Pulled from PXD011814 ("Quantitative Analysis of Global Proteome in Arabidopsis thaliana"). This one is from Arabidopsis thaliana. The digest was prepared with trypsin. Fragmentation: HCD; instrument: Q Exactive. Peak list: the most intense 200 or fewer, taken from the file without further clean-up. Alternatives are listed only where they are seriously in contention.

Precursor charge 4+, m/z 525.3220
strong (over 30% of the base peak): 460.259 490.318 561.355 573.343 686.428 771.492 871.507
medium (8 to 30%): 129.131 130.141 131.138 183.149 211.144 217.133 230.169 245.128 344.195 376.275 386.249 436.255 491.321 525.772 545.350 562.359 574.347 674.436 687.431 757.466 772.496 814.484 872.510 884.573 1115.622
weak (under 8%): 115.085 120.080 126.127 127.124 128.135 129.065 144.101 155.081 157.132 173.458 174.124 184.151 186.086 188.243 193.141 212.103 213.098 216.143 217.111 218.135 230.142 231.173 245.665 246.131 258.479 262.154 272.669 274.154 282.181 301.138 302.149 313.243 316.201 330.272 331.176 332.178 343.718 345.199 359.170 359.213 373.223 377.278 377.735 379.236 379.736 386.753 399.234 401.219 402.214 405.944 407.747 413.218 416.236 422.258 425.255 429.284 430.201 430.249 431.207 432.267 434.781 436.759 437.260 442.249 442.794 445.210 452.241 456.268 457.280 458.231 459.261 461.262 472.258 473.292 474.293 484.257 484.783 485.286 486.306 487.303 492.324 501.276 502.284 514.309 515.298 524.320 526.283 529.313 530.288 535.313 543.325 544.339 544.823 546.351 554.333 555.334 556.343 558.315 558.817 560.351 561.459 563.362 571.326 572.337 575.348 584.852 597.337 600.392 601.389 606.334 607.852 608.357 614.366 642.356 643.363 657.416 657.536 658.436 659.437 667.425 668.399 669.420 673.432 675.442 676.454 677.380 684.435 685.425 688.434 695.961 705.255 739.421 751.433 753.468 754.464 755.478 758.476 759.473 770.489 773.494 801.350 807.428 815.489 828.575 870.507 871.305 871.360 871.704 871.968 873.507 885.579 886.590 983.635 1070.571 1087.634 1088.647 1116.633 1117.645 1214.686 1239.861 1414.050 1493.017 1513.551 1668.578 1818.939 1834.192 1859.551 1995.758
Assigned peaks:
ion	m/z
y(1)+ +K(+229.16)	376.275
y(2)+ +N	490.318
y(2)++	245.665
y(3)+ +A	561.355
y(4)+ +L	674.436
y(5)+ +P	771.492
y(5)++	386.249
y(6)+ +L	884.573
y(6)++	442.794
y(7)+ +V	983.635
b(1)+ +(+229.16)-E	359.213
b(2)+ +T	460.259
b(3)+ +L	573.343
b(4)+ +I	686.428
b(5)+ +A	757.466
b(6)+ +G	814.484
b(7)+ +G	871.507
b(9)+ +PF	1115.622
b(10)+ +V	1214.686
y(2)-NH3+	473.292
y(3)-NH3++	272.669
y(4)-NH3+	657.416
y(5)-NH3+	754.464
y(5)-NH3++	377.735
b(2)-H2O+	442.249
b(3)-H2O+	555.334
a(2)+	432.267
a(3)+	545.350
a(4)+	658.436
a(9)+	1087.634
int(AG)	129.065
int(GP)	155.081
int(LP-CO)	183.149
int(AN)	186.086
int(LP)	211.144
int(GGP)	212.103
int(PF-CO)	217.133
int(PF)	245.128
int(PLA)	282.181
int(GPF)	302.149
int(PFV)	344.195
int(GGPF)	359.170
int(GPFV)	401.219
int(PFVL)	457.280
int(PFVLP)	554.333
imm F	120.080
intact tag	230.169
tag reporter	126.127
tag reporter	127.124
tag reporter	128.135
tag reporter	129.131
tag reporter	130.141
tag reporter	131.138
int(LP-CO) isotope	184.151
int(PF-CO) isotope	218.135
intact tag isotope	231.173
int(PF) isotope	246.131
int(PFV) isotope	345.199
y(1)+ isotope	377.278
y(5)++ isotope	386.753
b(2)+ isotope	461.262
y(2)-NH3+ isotope	474.293
y(2)+ isotope	491.321
y(2)+ 2nd isotope	492.324
a(3)+ isotope	546.351
y(3)+ isotope	562.359
y(3)+ 2nd isotope	563.362
b(3)+ isotope	574.347
b(3)+ 2nd isotope	575.348
a(4)+ isotope	659.437
y(4)+ isotope	675.442
b(4)+ isotope	687.431
b(4)+ 2nd isotope	688.434
b(5)+ isotope	758.476
b(5)+ 2nd isotope	759.473
y(5)+ isotope	772.496
y(5)+ 2nd isotope	773.494
b(6)+ isotope	815.489
b(7)+ isotope	872.510
b(7)+ 2nd isotope	873.507
y(6)+ isotope	885.579
b(9)+ isotope	1116.633
b(9)+ 2nd isotope	1117.645
Proposed peptides: {"(+229.16)-ETLIAGGPFVLPLANK(+229.16)": "secure"}
PTMs: a TMT 6/10/11-plex tag on the N-terminus and a TMT 6/10/11-plex tag on K16
Molecular formula: C93[13C]8H166N20[15N]2O25
Calculated monoisotopic mass: 2097.2604 Da
Matched intensity: 78%
Precursor neutral mass: 2097.259 Da